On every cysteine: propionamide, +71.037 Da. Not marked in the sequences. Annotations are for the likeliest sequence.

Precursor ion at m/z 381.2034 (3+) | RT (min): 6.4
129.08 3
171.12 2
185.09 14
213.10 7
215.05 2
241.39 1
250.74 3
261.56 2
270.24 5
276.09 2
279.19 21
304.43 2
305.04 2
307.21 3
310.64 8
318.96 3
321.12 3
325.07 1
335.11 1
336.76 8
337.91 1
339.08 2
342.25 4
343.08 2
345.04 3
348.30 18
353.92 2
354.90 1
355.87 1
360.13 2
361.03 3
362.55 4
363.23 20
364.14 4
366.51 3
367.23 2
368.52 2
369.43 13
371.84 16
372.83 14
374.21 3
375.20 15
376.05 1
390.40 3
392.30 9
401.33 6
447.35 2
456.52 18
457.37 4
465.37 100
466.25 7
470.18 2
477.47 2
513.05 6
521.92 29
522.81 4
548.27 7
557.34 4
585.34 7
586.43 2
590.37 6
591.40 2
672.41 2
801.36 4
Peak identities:
- a2+, 185.09
- b2+, 213.10
- y5++, 279.19
- y6++, 336.76
- y9+++, 348.30
- y3+, 363.23
- y3+ isotope, 364.14
- precursor-H2O+++, 375.20
- b7++, 390.40
- y7-H2O++, 392.30
- y7++, 401.33
- y8-H2O++, 456.52
- y8++, 465.37
- b4+, 470.18
- y9++, 521.92
- y5+, 557.34
- b5+, 585.34
- b5+ isotope, 586.43
- y6+, 672.41
- y7+, 801.36
Best hit: VLKEN(deam)GHSTR [0.99]
Intensity explained: 65%
Bonds covered: 6 of 9
Observed mass: 1140.588 Da

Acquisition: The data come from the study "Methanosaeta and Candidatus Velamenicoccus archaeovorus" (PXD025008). Sample details: run type: fraction series; organism: Methanosaeta and Candidatus Velamenicoccus archaeovorus (enrichment culture); material: cells; medium: methanogenic medium with limonene as carbon source; fraction: gel slice 02. The enzyme used for digestion was trypsin. Instrument: LTQ Orbitrap Velos (fragmentation by CID). Fragment m/z values are accurate only to about 0.5.